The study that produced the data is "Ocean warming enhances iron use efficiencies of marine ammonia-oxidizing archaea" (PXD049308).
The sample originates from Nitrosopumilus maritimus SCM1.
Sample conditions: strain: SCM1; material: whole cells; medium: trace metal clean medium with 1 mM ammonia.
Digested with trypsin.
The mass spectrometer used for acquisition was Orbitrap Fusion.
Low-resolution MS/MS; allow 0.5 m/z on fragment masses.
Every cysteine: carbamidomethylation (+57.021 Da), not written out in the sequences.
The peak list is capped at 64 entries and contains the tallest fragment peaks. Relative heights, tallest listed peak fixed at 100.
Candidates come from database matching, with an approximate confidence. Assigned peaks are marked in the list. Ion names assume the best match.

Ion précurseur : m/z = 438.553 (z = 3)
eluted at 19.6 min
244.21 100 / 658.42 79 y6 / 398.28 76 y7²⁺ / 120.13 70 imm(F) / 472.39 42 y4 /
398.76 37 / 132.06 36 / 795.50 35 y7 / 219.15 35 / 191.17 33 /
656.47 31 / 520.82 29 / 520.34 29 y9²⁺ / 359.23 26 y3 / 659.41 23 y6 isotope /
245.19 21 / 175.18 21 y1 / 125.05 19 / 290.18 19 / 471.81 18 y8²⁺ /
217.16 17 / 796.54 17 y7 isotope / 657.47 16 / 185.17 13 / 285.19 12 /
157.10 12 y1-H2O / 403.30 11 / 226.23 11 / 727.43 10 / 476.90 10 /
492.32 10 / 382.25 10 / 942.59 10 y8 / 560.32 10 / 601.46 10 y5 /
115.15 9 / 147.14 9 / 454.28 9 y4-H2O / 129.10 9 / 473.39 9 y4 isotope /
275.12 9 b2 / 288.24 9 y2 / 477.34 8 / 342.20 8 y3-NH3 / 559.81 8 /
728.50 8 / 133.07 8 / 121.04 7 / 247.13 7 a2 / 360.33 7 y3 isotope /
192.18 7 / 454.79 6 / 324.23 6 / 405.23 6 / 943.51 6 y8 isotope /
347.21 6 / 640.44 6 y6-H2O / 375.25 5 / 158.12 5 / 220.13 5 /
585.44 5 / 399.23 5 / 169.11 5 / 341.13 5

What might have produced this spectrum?
NCPFHGELAIR, near certain

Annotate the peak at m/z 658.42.
The peak at m/z 658.42 comes from y6, that is, the last 6 residues (GELAIR), charge 1+.

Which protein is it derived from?
Small ribosomal subunit protein uS17 (rps17, A9A5I6), residues 20 to 30.

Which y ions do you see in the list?
y1, y2, y3, y4, y5, y6, y7, y8 and y9.

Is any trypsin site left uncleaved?
Missed sites: 0.